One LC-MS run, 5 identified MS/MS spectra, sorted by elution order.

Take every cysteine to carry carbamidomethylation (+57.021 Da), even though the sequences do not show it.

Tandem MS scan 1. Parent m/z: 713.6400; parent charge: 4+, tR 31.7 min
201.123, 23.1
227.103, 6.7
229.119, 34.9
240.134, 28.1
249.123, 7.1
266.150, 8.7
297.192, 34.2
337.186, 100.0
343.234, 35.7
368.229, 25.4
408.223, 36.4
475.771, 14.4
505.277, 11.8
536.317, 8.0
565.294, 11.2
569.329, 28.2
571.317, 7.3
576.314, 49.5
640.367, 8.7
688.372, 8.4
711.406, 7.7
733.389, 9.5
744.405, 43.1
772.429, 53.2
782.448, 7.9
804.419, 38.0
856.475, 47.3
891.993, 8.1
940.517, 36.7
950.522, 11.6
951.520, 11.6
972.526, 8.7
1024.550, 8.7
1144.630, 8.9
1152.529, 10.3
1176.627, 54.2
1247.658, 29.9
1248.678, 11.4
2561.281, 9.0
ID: VEPAPAPAAPAPAPAPAKAPEPAAAAPEPVK
Confidence: 0.99
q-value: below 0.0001
From protein: Esterase lipase family protein FzeB (fzeB, A0A0H3CDE1)
Interpreted peaks:
201.123: a2
227.103: int. EP
229.119: b2
240.134: int. APA
266.150: int. PAP
297.192: int. PAK
337.186: int. PAPA
343.234: y3
368.229: int. APAK
408.223: int. PAPAA
475.771: y10++
505.277: int. PAPAPA
536.317: int. PAPAKA
565.294: b6
569.329: y5
571.317: y18+++
640.367: y6
711.406: y7
733.389: b8
772.429: y16++
782.448: y8
804.419: b9
856.475: y18++
891.993: y19++
940.517: y20++
950.522: y10
951.520: b21++
972.526: b11
1024.550: y22++
1176.627: y12
1247.658: y13

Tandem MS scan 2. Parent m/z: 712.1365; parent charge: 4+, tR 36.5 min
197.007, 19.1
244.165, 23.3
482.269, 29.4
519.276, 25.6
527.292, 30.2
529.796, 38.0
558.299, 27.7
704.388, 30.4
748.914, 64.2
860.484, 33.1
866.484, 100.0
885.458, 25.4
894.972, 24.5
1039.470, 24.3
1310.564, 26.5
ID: AGLREPNKPIGSYLFSGPTGVGKTEAAK
Confidence: 0.90
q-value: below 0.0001
From protein: ATP-dependent clp protease ATP-binding subunit ClpA (clpA, A0A0H3C9D6)
Interpreted peaks:
482.269: b9++
519.276: y5
527.292: b5
529.796: y11++
558.299: y12++
704.388: y7
748.914: b14++
860.484: y9
866.484: b8
885.458: y18++

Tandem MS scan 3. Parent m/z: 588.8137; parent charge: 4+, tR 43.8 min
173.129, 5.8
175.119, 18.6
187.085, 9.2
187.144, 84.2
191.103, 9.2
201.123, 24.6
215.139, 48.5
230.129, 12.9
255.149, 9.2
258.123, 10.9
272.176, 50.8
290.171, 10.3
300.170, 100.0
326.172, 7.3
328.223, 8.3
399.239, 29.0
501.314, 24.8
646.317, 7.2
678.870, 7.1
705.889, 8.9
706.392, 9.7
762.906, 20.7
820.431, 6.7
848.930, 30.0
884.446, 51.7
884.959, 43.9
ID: TLLAWAGDNPEREGLIDTPKR
Confidence: 0.90
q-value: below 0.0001
From protein: GTP cyclohydrolase 1 (folE, Q9AAY3)
Interpreted peaks:
175.119: y1
187.144: a2
215.139: b2
230.129: int. AW-CO
258.123: int. AW
328.223: b3
501.314: y4
705.889: y12++
706.392: y12++ isotope
762.906: y13++
820.431: y14++
848.930: y15++
884.446: y16++

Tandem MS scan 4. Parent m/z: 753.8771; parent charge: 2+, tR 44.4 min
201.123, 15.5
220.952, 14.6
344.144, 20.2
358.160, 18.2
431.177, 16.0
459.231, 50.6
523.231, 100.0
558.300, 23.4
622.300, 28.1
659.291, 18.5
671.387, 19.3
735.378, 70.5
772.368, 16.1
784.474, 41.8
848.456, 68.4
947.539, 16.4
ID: SDIDEVILVGGM(+15.99)SR
Confidence: 0.90
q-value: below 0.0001
From protein: Chaperone protein DnaK (dnaK, P20442)
Interpreted peaks:
344.144: int. DID
358.160: int. IDE
431.177: b4
459.231: y5-CH4SO
523.231: y5
558.300: y6-CH4SO
622.300: y6
659.291: b6
671.387: y7-CH4SO
735.378: y7
772.368: b7
784.474: y8-CH4SO
848.456: y8
947.539: y9

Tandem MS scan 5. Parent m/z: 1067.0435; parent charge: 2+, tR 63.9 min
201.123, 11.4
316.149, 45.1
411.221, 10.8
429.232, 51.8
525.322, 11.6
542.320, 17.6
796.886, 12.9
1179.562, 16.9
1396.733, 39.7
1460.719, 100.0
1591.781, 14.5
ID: SIDILMPALSPTM(+15.99)EEGTLAK
Confidence: 0.90
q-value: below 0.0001
From protein: Acetyltransferase component of pyruvate dehydrogenase complex (CCNA_01803, A0A0H3C893)
Interpreted peaks:
201.123: b2
316.149: b3
411.221: b4-H2O
429.232: b4
542.320: b5
1179.562: y11
1396.733: y14-CH4SO
1460.719: y14
1591.781: y15

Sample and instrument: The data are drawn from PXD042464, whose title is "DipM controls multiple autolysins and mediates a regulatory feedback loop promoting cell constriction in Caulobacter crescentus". Taxonomy: Caulobacter vibrioides. Recorded for this sample: strain: NA1000 derivative; material: cells; extract: anti-FLAG co-immunoprecipitation after formaldehyde crosslinking. Enzymatic digestion was performed using trypsin. The peptide ions were fragmented by HCD; the mass spectrometer was Q Exactive Plus.